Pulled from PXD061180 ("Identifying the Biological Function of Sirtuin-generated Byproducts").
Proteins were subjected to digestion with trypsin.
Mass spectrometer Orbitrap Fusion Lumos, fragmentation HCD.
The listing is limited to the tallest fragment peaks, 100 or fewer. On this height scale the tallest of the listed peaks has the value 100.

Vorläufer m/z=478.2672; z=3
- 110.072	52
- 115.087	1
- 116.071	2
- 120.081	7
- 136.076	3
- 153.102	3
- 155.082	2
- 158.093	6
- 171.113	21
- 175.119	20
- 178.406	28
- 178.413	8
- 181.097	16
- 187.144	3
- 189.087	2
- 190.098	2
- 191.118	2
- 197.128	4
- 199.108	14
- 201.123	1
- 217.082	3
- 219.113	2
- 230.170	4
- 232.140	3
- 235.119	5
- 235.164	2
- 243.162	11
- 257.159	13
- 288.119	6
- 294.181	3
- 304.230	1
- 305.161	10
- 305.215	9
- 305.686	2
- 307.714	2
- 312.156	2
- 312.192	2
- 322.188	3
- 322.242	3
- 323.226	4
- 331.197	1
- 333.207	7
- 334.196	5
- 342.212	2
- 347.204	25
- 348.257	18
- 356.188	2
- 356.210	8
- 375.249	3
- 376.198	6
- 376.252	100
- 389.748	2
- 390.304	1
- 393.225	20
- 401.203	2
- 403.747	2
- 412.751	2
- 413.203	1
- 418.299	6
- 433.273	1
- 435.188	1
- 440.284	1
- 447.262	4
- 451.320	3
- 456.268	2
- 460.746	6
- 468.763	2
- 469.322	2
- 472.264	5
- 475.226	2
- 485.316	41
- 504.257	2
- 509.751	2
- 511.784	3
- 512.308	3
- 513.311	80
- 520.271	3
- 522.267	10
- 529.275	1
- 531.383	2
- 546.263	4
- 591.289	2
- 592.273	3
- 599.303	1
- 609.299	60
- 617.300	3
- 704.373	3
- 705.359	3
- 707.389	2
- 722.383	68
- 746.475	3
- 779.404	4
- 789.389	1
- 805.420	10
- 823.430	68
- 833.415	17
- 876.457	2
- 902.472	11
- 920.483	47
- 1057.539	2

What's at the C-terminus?
The residue is arginine (R).

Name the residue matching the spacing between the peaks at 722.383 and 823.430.
A difference of 101.047 is observed; it matches threonine (T), residue mass 101.048.

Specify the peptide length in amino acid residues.
10 amino acid residues.

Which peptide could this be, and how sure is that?
[TMTpro]-AHPTLSEAFR, very high

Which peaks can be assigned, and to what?
  110.072 immonium H
  120.081 immonium F
  158.093 y1-NH3
  171.113 internal PT-CO
  175.119 y1
  181.097 internal PT-H2O
  189.087 internal SE-CO
  191.118 internal AF-CO
  199.108 internal PT
  201.123 internal LS
  217.082 internal SE
  219.113 internal AF
  235.119 internal HP
  257.159 b2^2+
  288.119 internal SEA
  294.181 internal PTL-H2O
  305.161 y2-NH3
  305.215 cleaved tag
  305.686 b3^2+
  312.192 internal PTL
  322.188 y2
  347.204 b4-H2O^2+
  348.257 a1
  356.210 b4^2+
  376.198 y3-NH3
  376.252 b1
  393.225 y3
  401.203 internal LSEA
  403.747 b5-H2O^2+
  412.751 b5^2+
  435.188 internal SEAF
  447.262 b6-H2O^2+
  456.268 b6^2+
  460.746 y8^2+
  472.264 precursor-H2O^3+
  485.316 a2
  504.257 y4-H2O
  511.784 b7-H2O^2+
  513.311 b2
  520.271 y9-H2O^2+
  522.267 y4
  529.275 y9^2+
  591.289 y5-H2O
  592.273 y5-NH3
  599.303 internal PTLSEA
  609.299 y5
  704.373 y6-H2O
  705.359 y6-NH3
  722.383 y6
  805.420 y7-H2O
  823.430 y7
  902.472 y8-H2O
  920.483 y8
  1057.539 y9